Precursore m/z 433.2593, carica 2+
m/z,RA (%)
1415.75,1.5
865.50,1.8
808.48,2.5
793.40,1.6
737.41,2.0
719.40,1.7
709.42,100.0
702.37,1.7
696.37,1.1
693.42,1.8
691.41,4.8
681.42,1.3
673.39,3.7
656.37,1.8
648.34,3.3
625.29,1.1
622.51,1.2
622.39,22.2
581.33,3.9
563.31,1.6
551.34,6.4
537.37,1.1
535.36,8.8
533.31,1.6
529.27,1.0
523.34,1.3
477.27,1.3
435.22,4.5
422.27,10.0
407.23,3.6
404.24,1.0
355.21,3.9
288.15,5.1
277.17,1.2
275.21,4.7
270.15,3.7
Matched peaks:
275.21,y2+ +KK
422.27,y3+ +F
535.36,y4+ +L
622.39,y5+ +S
709.42,y6+ +S
355.21,y6++
808.48,y7+ +V
719.40,b7+
691.41,y6-H2O+
702.37,b7-NH3+
288.15,internal SSL
435.22,internal SSLF
Candidate: GVSSLFKK [99%]
Theoretical neutral mass: 864.5069 Da
Bond coverage: 7 of 7
Source protein: Guanylate-binding protein 6 (GBP6, Q6ZN66)
Organism: Homo sapiens
Precursor neutral mass: 864.504 Da

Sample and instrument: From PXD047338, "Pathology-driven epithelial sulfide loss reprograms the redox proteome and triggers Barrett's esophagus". The biological source of the sample is Homo sapiens. Sample conditions: material: esophageal biopsy. Proteolysis: trypsin. Instrument for these spectra: timsTOF Pro 2.